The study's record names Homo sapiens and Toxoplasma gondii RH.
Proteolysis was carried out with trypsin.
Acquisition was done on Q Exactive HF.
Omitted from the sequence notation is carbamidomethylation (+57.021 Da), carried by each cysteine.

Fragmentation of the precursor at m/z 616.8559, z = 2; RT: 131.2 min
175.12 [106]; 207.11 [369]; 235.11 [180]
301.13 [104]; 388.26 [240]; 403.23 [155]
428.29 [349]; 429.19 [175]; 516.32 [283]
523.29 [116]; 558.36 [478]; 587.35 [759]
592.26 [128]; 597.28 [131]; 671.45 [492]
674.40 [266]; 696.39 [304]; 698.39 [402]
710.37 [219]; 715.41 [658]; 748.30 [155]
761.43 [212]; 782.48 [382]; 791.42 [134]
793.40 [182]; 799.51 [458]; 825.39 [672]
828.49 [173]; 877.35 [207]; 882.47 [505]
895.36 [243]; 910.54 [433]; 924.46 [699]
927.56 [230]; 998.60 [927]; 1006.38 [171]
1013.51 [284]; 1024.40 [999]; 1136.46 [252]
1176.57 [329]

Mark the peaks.
388.26: y3 +LQK; 558.36: y5 +GI; 671.45: y6 +L; 799.51: y7 +Q; 927.56: y8 +Q; 998.60: y9 +A; 235.11: b2 +SF; 782.48: y7-NH3; 910.54: y8-NH3; 207.11: a2

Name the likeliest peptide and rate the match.
SFAQQLGILQK
How sure: confident, 99%
Close rivals: none
Another precursor seems to contribute: SAENSGEYMWHMPLAK (3+, m/z 617.61): 428.29: y4; 696.39: y6; 882.47: y7; 1013.51: y8; 1176.57: y9